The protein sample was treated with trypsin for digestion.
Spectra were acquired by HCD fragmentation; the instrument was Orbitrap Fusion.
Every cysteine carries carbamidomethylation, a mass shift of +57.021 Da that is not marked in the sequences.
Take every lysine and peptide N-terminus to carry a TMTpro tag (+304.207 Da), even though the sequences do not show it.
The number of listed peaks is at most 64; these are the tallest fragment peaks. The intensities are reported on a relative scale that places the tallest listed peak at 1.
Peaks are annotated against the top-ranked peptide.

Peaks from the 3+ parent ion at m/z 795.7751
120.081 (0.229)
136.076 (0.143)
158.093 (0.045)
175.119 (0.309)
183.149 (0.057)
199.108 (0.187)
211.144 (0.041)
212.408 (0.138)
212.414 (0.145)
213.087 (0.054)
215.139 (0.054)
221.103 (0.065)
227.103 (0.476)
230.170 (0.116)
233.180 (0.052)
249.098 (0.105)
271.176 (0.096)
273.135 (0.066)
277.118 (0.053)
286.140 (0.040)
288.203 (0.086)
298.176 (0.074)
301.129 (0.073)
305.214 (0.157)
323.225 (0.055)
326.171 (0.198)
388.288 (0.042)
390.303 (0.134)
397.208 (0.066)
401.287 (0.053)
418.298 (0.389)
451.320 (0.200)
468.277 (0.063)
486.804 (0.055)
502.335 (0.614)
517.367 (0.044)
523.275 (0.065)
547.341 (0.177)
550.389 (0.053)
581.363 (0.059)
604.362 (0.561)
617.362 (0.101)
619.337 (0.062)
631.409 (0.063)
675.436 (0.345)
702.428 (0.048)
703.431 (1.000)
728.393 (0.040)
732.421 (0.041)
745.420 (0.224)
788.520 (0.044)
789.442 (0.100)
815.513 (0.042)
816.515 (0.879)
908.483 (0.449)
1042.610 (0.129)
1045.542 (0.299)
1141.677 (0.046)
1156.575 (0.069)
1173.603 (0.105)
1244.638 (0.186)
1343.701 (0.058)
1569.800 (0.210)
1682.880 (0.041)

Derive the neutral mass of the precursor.
2384.303 Da, from (m/z − 1.00728) × 3.

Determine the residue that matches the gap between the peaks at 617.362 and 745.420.
Observed difference: 128.058. Matching residue: glutamine (Q). Residue mass: 128.059.

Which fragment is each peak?
175.119: y1
288.203: y2
401.287: y3
502.335: y4
617.362: y5
745.420: y6
908.483: y7
1045.542: y8
523.275: y8^2+
1173.603: y9
1244.638: y10
1343.701: y11
1569.800: y13
1682.880: y14
418.298: b1
547.341: b2
604.362: b3
703.431: b4
816.515: b5
1042.610: b7
1141.677: b8
158.093: y1-17
271.176: y2-17
728.393: y6-17
1156.575: y9-17
390.303: a1
675.436: a4
788.520: a5
183.149: int(LP-28)
199.108: int(PE-28)
211.144: int(LP)
215.139: int(TL)
227.103: int(PE)
273.135: int(HY-28)
286.140: int(EGV)
301.129: int(HY)
326.171: int(PEV)
397.208: int(PEVA)
136.076: immonium Y
305.214: whole tag

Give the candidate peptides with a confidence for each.
LEGVLPEVAQHYQDTLIR
Est. probability: 0.99
Runners-up: none close

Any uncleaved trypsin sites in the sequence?
Count: 0.

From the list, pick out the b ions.
b1, b2, b3, b4, b5, b7 and b8.